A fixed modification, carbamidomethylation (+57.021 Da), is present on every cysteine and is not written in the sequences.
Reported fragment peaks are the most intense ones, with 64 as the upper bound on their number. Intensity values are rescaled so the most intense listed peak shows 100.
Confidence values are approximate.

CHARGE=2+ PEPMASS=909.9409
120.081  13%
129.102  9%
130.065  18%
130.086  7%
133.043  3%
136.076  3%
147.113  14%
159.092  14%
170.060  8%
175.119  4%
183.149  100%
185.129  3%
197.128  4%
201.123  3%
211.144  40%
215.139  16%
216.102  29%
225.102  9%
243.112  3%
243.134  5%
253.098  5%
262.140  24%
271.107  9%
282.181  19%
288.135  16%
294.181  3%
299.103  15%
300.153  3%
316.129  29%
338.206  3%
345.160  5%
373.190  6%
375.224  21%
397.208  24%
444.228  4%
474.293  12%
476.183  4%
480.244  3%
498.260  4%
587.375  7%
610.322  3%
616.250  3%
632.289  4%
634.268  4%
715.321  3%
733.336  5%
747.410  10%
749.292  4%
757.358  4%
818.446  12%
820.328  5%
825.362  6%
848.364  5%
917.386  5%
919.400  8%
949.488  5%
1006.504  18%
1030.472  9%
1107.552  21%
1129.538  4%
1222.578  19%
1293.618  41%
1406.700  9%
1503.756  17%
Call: WEPIADTGMACLVIDK
Reliability: confident, 99%
Modified residues: only the fixed ones; Precursor mass error: -1.1 ppm; Observed mass: 1817.867 Da; Stretches of unproven order: W1-E2
Peak annotations: 147.113 y(1)+, 262.140 y(2)+, 375.224 y(3)+, 474.293 y(4)+, 587.375 y(5)+, 747.410 y(6)+, 818.446 y(7)+, 949.488 y(8)+, 1006.504 y(9)+, 1107.552 y(10)+, 1222.578 y(11)+, 1293.618 y(12)+, 1406.700 y(13)+, 1503.756 y(14)+, 316.129 b(2)+, 129.102 y(1)-H2O+, 130.086 y(1)-NH3+, 288.135 a(2)+, 282.181 internal PIA, 300.153 internal IAD, 345.160 internal ACL, 373.190 internal CLV, 397.208 internal PIAD, 444.228 internal ACLV, 498.260 internal PIADT, 133.043 imm(C(cam)), 159.092 imm(W)

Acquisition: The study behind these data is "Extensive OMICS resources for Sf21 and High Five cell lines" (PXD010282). Species in the dataset: Spodoptera frugiperda and Trichoplusia ni. The sample: strain: Sf21; material: cells; extract: tryptic peptides, high pH reversed-phase prefractionated; method: MaxQuant Andromeda peak list, HCD FTMS. The digesting enzyme was trypsin. These are deconvoluted peaks, so an ion of higher charge, the precursor included, can appear at its 1+ m/z.